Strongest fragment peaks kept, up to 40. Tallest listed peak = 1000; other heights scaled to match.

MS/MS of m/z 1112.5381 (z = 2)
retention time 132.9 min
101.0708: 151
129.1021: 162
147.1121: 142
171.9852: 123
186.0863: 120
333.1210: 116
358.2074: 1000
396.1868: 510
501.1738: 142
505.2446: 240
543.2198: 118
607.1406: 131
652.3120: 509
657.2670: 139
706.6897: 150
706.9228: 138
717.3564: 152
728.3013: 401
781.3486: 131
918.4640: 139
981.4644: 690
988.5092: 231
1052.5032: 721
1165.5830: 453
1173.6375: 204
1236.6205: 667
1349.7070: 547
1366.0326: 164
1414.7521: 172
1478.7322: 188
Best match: EVQGM(ox)NAELALASLEFM(ox)PNK
Est. probability: 0.99
Modifications: oxidation on M5 and oxidation on M17 | Calculated mass: 2223.0552 Da | Cleavages seen: 11 of 19 | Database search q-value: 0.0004 | Precursor neutral mass: 2223.062 Da
Assignments:
147.11: y1+
358.21: y3+
505.24: y4+
652.31: y5+
781.35: y6+
981.46: y8+
1052.50: y9+
1165.58: y10+
1236.62: y11+
1349.71: y12+
1478.73: y13+
129.10: y1-H2O+
717.36: y6-CH4SO+
988.51: y9-CH4SO+
1414.75: y13-CH4SO+
396.19: b4-H2O+
543.22: b5-H2O+
657.27: b6-H2O+
728.30: b7-H2O+
186.09: int QG
333.12: int QGM(ox)
101.07: imm Q

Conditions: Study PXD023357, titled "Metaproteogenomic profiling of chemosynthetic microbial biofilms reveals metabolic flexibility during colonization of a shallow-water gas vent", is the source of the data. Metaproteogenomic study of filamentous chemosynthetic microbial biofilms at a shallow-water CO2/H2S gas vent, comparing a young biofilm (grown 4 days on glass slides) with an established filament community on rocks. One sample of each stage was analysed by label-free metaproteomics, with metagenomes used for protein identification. Proteins extracted in Laemmli buffer with DTT, sonication, 95 °C, then urea; SDS-PAGE in-gel tryptic digest; label-free nanoLC-MS/MS on C18 with Q Exactive HF, data-dependent top-20 HCD; X!Tandem search against metagenomes. Proteins were digested with trypsin.